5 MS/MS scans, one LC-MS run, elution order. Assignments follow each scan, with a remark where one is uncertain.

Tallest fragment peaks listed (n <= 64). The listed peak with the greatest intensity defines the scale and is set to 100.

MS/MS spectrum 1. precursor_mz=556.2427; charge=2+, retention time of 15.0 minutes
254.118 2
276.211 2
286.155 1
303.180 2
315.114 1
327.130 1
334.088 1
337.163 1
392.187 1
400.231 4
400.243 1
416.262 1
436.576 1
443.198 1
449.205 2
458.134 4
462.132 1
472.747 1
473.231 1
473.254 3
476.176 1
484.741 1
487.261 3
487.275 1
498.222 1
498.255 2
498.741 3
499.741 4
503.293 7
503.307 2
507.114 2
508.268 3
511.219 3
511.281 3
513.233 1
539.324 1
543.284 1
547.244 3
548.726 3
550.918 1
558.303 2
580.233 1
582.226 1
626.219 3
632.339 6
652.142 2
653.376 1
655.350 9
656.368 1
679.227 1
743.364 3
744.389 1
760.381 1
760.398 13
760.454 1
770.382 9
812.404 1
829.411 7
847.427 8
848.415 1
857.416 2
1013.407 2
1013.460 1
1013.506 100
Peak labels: 254.118: b3-H3PO4, 286.155: y3-NH3, 303.180: y3, 416.262: y4, 462.132: b4-H2O, 472.747: y9²⁺, 503.293: y5, 511.219: b5-H3PO4, 547.244: p-H2O²⁺, 632.339: y6, 743.364: y7-NH3, 760.398: y7, 829.411: y8-H2O, 847.427: y8
Candidate sequences:
1) S(+79.97)PSQESIGAR (firm)

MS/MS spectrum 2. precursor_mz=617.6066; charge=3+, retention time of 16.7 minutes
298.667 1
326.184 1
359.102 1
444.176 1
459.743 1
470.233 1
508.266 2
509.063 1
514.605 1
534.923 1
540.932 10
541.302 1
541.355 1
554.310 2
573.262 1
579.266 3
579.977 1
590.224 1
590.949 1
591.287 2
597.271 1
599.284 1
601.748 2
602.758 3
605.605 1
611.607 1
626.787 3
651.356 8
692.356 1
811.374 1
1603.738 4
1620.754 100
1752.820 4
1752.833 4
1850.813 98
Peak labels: 326.184: y5²⁺, 554.310: y4, 579.266: y13³⁺, 611.607: p-H2O³⁺, 626.787: y9²⁺, 651.356: y5, 1603.738: y12-NH3, 1620.754: y12, 1850.813: p
Candidate sequences:
1) DDPRDETY(+79.97)KPHLER (good)

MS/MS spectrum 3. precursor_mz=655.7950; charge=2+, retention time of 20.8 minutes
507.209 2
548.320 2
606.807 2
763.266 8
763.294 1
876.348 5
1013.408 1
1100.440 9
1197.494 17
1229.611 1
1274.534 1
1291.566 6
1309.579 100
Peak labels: 507.209: y7²⁺, 548.320: b5, 606.807: p-H3PO4²⁺, 763.266: y5, 876.348: y6, 1013.408: y7, 1100.440: y8, 1197.494: y9
Candidate sequences:
1) LPSHLSEY(+79.97)ER (firm)

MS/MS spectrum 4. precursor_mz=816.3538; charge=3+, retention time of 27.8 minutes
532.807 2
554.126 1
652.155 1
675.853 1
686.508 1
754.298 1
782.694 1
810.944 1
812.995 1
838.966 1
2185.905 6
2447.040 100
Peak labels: 2185.905: b18, 2447.040: p
Candidate sequences:
1) (-17.03)-QPY(+79.97)PSRPPFDNQHSQDLDSR (speculative)
2) (-17.03)-QPYPSRPPFDNQHS(+79.97)QDLDSR (speculative)
3) (-17.03)-QPYPS(+79.97)RPPFDNQHSQDLDSR (speculative)
4) (-17.03)-QPYPSRPPFDNQHSQDLDS(+79.97)R (speculative)
These differ only in where the modification sits.

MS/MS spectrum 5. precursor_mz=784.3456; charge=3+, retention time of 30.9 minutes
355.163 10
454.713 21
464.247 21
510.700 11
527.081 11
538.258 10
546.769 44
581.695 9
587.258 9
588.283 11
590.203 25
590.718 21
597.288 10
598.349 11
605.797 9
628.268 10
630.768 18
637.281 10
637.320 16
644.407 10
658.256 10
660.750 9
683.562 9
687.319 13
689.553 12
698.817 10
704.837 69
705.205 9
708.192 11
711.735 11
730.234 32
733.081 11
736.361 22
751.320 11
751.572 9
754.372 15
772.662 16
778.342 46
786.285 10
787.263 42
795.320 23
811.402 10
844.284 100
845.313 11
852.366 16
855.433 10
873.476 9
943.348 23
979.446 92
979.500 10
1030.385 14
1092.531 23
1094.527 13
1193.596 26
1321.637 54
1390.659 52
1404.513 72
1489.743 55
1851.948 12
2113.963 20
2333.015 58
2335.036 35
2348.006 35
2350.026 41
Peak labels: 454.713: b8²⁺, 538.258: b10-NH3²⁺, 546.769: b10²⁺, 588.283: b11-H2O²⁺, 597.288: b11²⁺, 704.837: b13²⁺, 730.234: y6, 754.372: b14²⁺, 778.342: p-H2O³⁺, 787.263: y7, 795.320: b7, 811.402: b16²⁺, 844.284: y8, 943.348: y9, 979.446: b9, 1030.385: y10, 1092.531: b10, 1193.596: b11, 1321.637: b12, 1390.659: b13-H2O, 1489.743: b14-H2O
Candidate sequences:
1) DHTPSQELALTQSVGGDSS(+79.97)ADR (tentative)
2) DHTPSQELALTQSVGGDS(+79.97)SADR (tentative)
These differ only in where the modification sits.

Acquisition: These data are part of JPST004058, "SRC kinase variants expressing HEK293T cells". Sample species: Homo sapiens. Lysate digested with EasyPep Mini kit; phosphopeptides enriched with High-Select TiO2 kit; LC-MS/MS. Sample details: strain: HEK293T; material: cell lysate; extract: TiO2 phosphopeptide enrichment. Cleavage enzyme: trypsin.